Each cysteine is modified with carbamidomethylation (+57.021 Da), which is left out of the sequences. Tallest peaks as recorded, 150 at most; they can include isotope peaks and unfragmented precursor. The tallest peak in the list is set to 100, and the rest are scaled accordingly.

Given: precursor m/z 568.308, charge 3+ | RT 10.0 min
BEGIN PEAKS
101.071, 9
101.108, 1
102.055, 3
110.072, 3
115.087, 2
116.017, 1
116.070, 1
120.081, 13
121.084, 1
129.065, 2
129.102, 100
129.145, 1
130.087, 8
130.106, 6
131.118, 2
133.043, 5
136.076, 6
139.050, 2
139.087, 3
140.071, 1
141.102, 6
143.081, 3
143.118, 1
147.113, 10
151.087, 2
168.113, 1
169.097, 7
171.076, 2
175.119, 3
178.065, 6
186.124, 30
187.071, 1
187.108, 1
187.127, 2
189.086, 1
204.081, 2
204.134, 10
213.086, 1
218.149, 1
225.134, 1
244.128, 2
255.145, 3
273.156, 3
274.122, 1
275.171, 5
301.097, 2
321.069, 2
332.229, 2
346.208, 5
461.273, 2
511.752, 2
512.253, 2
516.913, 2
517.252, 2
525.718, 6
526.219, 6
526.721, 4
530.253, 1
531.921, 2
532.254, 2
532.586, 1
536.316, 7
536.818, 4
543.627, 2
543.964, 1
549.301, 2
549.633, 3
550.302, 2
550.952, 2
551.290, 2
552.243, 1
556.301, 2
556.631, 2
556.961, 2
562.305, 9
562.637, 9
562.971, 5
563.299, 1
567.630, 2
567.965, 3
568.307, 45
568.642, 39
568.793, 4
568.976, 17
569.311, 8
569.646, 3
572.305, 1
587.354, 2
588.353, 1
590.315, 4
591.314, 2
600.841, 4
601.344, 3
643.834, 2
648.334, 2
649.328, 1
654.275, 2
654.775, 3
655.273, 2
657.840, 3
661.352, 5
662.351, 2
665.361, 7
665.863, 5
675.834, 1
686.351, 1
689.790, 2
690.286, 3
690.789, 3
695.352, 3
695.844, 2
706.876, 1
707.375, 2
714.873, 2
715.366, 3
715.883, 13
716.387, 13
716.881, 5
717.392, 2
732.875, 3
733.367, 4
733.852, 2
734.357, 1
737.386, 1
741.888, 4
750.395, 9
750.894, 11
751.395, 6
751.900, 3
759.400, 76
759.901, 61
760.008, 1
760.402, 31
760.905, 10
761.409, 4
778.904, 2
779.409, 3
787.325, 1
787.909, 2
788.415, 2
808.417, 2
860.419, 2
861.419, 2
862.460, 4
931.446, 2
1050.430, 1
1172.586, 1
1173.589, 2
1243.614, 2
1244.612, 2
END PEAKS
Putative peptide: GKSTEEARKELQAAGK
Confidence: 0.99
Other candidates: nothing close
Calculated monoisotopic mass: 1701.9010 Da; Protein: Glucose-6-phosphate isomerase (GPI, P06744); Residues: 439-454; Organism: Homo sapiens
Fragment assignments: 129.102 is y_1-H2O, 759.400 is y_14 2+, 759.901 is y_14 2+ isotope, 568.307 is prec 3+, 568.642 is prec 3+ isotope, 760.402 is y_14 2+ 2nd isotope, 186.124 is b_2, 568.976 is prec 3+ 2nd isotope, 716.387 is y_7, 715.883 is y_13 2+, 750.894 is y_14-NH3 2+, 204.134 is y_2, 147.113 is y_1, 760.905 is y_14 2+ 3rd isotope, 101.071 is Q immonium, 562.305 is prec-H2O 3+, 750.395 is b_14 2+, 562.637 is prec-H2O 3+ isotope, 569.311 is prec 3+ 3rd isotope, 130.087 is y_1-NH3, 536.316 is y_10 2+, 169.097 is b_2-NH3, 665.361 is y_12 2+, 130.106 is y_1-H2O isotope, 751.395 is y_14-NH3 2+ isotope, 346.208 is y_4, 665.863 is y_12 2+ isotope, 562.971 is prec-H2O 3+ 2nd isotope, 275.171 is y_3, 536.818 is y_10 2+ isotope, 600.841 is y_11 2+, 741.888 is b_14-NH3 2+, 601.344 is y_11 2+ isotope, 549.633 is y_15 3+ isotope, 143.081 is internal-AA, 751.900 is y_14-NH3 2+ 2nd isotope, 779.409 is b_15 2+ isotope, 102.055 is E immonium, 273.156 is b_3, 255.145 is b_3-H2O, 717.392 is y_7 isotope, 549.301 is y_15 3+, 187.127 is b_2 isotope, 778.904 is b_15 2+, 707.375 is y_13-NH3 2+, 171.076 is internal-ST-H2O, 129.065 is internal-AG, 587.354 is y_6, 714.873 is b_13 2+, 115.087 is internal-AA-CO, 189.086 is internal-ST, 187.108 is y_2-NH3, 168.113 is b_2-H2O, 101.108 is K immonium, 706.876 is y_13-H2O 2+

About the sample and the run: The sample was obtained from Homo sapiens. Recorded for this sample: material: macrophage secretome; strain: primary macrophages; method: LC-MS/MS, Q Exactive. The proteins underwent trypsin digestion. The data were collected using HCD fragmentation.